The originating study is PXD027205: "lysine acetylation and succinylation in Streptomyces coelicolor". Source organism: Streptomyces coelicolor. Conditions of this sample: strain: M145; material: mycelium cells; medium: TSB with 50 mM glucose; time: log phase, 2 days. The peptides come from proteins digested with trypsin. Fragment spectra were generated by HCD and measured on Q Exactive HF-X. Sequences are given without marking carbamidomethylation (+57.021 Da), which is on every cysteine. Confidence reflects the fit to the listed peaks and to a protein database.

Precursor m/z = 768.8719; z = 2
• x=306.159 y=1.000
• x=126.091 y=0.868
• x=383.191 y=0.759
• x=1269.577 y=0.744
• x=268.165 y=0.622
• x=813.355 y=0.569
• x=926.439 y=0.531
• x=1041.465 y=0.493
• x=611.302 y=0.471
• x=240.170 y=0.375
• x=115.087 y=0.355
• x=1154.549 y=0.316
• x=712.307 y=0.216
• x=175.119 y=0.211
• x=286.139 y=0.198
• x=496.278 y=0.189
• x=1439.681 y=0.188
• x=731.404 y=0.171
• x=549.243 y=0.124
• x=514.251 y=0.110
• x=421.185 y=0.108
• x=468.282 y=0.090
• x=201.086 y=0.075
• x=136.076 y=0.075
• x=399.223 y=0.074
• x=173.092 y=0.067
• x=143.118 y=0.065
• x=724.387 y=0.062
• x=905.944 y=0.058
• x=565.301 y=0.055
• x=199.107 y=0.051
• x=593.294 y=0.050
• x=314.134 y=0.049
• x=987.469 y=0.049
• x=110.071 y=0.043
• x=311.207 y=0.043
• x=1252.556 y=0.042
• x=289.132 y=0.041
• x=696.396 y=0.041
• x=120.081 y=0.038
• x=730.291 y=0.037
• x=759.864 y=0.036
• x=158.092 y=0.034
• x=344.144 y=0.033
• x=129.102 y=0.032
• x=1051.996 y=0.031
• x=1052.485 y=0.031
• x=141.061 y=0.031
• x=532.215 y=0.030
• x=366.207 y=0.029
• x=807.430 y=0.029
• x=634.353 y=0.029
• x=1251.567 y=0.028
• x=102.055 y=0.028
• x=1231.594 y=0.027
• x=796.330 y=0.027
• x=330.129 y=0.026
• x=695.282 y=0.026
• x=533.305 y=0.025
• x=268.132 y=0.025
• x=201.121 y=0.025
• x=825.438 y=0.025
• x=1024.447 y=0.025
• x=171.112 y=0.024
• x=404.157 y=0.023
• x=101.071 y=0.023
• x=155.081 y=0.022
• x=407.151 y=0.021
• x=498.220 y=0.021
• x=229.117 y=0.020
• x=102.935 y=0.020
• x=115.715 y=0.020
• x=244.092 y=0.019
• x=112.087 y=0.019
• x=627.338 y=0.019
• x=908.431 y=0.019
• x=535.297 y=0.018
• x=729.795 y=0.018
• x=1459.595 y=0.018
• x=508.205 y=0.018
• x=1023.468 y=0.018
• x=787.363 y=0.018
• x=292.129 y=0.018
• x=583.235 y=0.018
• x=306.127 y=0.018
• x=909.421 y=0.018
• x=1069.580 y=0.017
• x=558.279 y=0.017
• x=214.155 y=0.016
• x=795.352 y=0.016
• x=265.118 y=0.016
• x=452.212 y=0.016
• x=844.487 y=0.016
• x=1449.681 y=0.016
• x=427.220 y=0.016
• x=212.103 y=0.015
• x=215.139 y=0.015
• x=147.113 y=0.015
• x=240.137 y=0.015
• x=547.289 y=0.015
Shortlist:
1) PK(+42.01)DLDITYQDMR (high)
Formula: C66H105N17O23S; Monoisotopic mass: 1535.7290 Da; Mass error: +0.2 ppm; Measured neutral mass: 1535.729 Da; Specificity: one end was not made by the enzyme
Peak labels:
| m/z | ion |
|---|---|
| 175.119 | y1 |
| 306.159 | y2 |
| 421.185 | y3 |
| 549.243 | y4 |
| 712.307 | y5 |
| 813.355 | y6 |
| 926.439 | y7 |
| 1041.465 | y8 |
| 1154.549 | y9 |
| 1269.577 | y10 |
| 1439.681 | y11 |
| 268.165 | b2 |
| 383.191 | b3 |
| 496.278 | b4 |
| 611.302 | b5 |
| 724.387 | b6 |
| 825.438 | b7 |
| 158.092 | y1-NH3 |
| 289.132 | y2-NH3 |
| 404.157 | y3-NH3 |
| 532.215 | y4-NH3 |
| 695.282 | y5-NH3 |
| 795.352 | y6-H2O |
| 796.330 | y6-NH3 |
| 908.431 | y7-H2O |
| 1024.447 | y8-NH3 |
| 1251.567 | y10-H2O |
| 1252.556 | y10-NH3 |
| 593.294 | b5-H2O |
| 807.430 | b7-H2O |
| 240.170 | a2 |
| 468.282 | a4 |
| 696.396 | a6 |
| 759.864 | precursor-H2O^2 |
| 201.121 | int DL-CO |
| 215.139 | int IT |
| 229.117 | int DL |
| 244.092 | int QD |
| 265.118 | int TY |
| 286.139 | int K(+42.01)D |
| 292.129 | int YQ |
| 344.144 | int DLD |
| 399.223 | int K(+42.01)DL |
| 508.205 | int TYQD |
| 514.251 | int K(+42.01)DLD |
| 101.071 | imm Q |
| 112.087 | imm R-NH3 |
| 126.091 | imm K(ac)-NH3 |
| 136.076 | imm Y |
| 143.118 | imm K(ac) |